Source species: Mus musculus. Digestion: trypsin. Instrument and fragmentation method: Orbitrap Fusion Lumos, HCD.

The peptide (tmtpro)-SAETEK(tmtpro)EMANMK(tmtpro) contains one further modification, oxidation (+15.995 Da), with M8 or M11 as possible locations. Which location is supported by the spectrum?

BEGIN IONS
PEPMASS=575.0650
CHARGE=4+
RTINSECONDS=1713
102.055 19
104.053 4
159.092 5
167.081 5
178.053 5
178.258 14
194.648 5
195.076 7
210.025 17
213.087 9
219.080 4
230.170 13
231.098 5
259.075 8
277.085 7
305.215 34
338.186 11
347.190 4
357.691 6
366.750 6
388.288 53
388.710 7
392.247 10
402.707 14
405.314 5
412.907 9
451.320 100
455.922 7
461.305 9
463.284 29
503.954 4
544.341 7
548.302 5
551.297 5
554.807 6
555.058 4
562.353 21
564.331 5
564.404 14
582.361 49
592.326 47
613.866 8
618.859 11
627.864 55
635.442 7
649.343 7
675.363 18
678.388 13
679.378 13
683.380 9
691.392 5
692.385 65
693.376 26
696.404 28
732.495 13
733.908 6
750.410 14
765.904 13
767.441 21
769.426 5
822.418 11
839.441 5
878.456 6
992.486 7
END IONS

y2 at 582.361, y3 at 696.404 and y4 at 767.441 will fit M8 but will not fit M11. Result: site M8, (tmtpro)-SAETEK(tmtpro)EM(ox)ANMK(tmtpro).

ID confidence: confident, 99%
Interpreted peaks:
imm(E) 102.055
imm(M) 104.053
int(ET-H2O) 213.087
int(M(ox)A) 219.080
int(ET) 231.098
int(EM(ox)-H2O) 259.075
int(EM(ox)) 277.085
intact tag 305.215
b1 392.247
y1 451.320
b2 463.284
int(EK(tmtpro)-H2O) 544.341
int(EK(tmtpro)) 562.353
a3 564.331
y2 582.361
b3 592.326
b6-H2O(2+) 618.859
b6(2+) 627.864
b4-H2O 675.363
y3-NH3 679.378
b7-H2O(2+) 683.380
int(EK(tmtpro)E) 691.392
b7(2+) 692.385
b4 693.376
y3 696.404
y4-NH3 750.410
b8(2+) 765.904
y4 767.441
b5 822.418